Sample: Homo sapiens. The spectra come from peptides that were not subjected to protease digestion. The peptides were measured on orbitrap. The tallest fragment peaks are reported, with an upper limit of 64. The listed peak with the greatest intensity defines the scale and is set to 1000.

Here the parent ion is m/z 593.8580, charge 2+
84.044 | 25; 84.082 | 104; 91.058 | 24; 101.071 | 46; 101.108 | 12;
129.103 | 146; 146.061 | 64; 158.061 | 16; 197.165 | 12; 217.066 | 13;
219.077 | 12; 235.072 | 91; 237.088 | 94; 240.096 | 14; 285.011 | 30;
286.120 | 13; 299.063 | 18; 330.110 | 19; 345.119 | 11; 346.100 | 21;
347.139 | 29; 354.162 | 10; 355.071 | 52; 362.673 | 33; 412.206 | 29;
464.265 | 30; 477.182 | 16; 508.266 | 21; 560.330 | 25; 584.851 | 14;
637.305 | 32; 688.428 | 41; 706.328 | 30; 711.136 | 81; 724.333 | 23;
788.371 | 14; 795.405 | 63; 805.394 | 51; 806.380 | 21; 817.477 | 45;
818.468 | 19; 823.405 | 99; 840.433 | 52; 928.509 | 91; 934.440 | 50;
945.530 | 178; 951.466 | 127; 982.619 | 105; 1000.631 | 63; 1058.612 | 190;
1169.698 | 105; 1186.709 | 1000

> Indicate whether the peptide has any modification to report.
Negative.

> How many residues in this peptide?
A total of 9 residues.

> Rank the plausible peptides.
KLQEKARKW
Est. probability: 99%
Close rivals: -

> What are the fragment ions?
- 1186.709: precursor+
- 1058.612: y8+
- 945.530: y7+
- 982.619: b8+
- 84.082: imm. K-NH3
- 928.509: y7-NH3+
- 101.071: imm. Q
- 817.477: y6+
- 688.428: y5+
- 464.265: y7-H2O++
- 84.044: imm. E-H2O
- 560.330: y4+
- 584.851: precursor-H2O++
- 101.108: a1+